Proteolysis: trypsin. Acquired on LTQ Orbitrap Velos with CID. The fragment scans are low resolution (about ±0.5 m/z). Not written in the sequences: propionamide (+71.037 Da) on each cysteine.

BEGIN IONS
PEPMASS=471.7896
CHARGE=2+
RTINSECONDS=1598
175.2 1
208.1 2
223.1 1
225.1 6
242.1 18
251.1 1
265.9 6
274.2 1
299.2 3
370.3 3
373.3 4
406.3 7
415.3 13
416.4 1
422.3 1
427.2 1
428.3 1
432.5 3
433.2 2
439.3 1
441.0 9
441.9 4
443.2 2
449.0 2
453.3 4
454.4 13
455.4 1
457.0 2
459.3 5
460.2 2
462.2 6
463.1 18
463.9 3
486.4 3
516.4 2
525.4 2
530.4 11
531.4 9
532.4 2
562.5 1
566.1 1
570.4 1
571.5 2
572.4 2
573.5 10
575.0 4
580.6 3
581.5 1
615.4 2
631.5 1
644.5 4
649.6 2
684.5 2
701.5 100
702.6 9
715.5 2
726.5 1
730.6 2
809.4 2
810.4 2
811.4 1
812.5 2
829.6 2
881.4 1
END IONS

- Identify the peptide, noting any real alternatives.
  IQGASIVVR
How sure: 99%
Not ruled out: none

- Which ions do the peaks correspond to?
  373.3 y3, 486.4 y4, 573.5 y5, 644.5 y6, 701.5 y7, 829.6 y8, 415.3 y8^2, 242.1 b2, 299.2 b3, 370.3 b4, 812.5 y8-NH3, 225.1 b2-NH3, 463.1 p-H2O^2, 702.6 y7 isotope

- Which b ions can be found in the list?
  b2, b3 and b4.

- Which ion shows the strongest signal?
  The ion observed at m/z 701.5 is y7. It represents the last 7 residues (GASIVVR), charge 1+.

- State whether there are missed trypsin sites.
  Count: 0.